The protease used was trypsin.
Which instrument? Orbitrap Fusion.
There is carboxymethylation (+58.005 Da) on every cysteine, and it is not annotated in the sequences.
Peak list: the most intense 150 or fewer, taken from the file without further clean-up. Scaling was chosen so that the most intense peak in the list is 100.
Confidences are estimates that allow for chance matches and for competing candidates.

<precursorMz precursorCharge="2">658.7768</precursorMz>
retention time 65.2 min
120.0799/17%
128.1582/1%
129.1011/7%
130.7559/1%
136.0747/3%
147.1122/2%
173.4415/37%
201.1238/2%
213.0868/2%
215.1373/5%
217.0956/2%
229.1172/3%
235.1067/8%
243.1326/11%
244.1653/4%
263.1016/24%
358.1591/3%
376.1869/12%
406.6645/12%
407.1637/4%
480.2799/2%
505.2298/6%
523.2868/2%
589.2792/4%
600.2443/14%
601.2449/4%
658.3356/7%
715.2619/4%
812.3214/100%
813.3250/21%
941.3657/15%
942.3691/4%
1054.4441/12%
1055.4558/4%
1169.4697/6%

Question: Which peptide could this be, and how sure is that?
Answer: FDLEPDTYCR (prob. 0.99)

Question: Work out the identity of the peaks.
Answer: 120.0799 -> immonium F | 136.0747 -> immonium Y | 201.1238 -> internal DL-CO | 213.0868 -> internal PD | 215.1373 -> internal LE-CO | 229.1172 -> internal DL | 235.1067 -> a2 | 243.1326 -> internal LE | 263.1016 -> b2 | 358.1591 -> internal DLE | 376.1869 -> b3 | 406.6645 -> y6²⁺ | 407.1637 -> y6²⁺+i | 505.2298 -> b4 | 600.2443 -> y4 | 601.2449 -> y4+i | 715.2619 -> y5 | 812.3214 -> y6 | 813.3250 -> y6+i | 941.3657 -> y7 | 942.3691 -> y7+i | 1054.4441 -> y8 | 1055.4558 -> y8+i | 1169.4697 -> y9